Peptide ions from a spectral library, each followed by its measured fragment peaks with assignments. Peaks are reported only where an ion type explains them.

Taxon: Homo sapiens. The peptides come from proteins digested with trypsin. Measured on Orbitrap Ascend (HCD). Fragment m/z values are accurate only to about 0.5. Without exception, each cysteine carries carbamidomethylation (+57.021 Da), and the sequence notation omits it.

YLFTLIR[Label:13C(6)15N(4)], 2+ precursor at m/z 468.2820
120.1 16 Imm-F, 167.2 4 y1-H2O, 185.1 16 y1, 249.1 38 a2, 277.1 9 b2, 280.2 7 y2-H2O, 298.1 4 y2, 411.2 7 y3
512.4 23 y4, 525.3 10 b4, 641.4 10 y5-H2O, 659.5 100 y5, 772.5 19 y6
P(correct): 0.99

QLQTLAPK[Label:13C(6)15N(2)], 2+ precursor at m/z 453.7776
137.1 19 y1-H2O, 155.2 19 y1, 214.1 16 a2, 224.1 17 b2-H2O, 234.1 22 y2-H2O, 242.1 11 b2, 252.2 100 y2, 323.2 40 y3
352.2 10 b3-H2O, 353.2 15 b3-NH3, 436.2 41 y4, 444.8 59 prec-H2O(2+), 537.3 35 y5, 538.2 8 y5 iso1, 566.4 20 b5-H2O, 637.3 36 b6-H2O
665.5 34 y6, 778.5 8 y7
P(correct): 0.99

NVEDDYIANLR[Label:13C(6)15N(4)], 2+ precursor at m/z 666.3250
136.1 32 Imm-Y, 185.1 14 y1, 186.1 53 a2, 214.1 14 b2, 430.2 20 a4, 483.3 26 y4, 596.5 23 y5, 600.4 14 y10-H2O(2+)
657.5 20 prec-H2O(2+), 759.4 47 y6, 874.5 37 y7, 989.5 33 y8, 1100.5 19 y9-H2O, 1118.5 100 y9, 1119.5 14 y9 iso1
P(correct): 0.99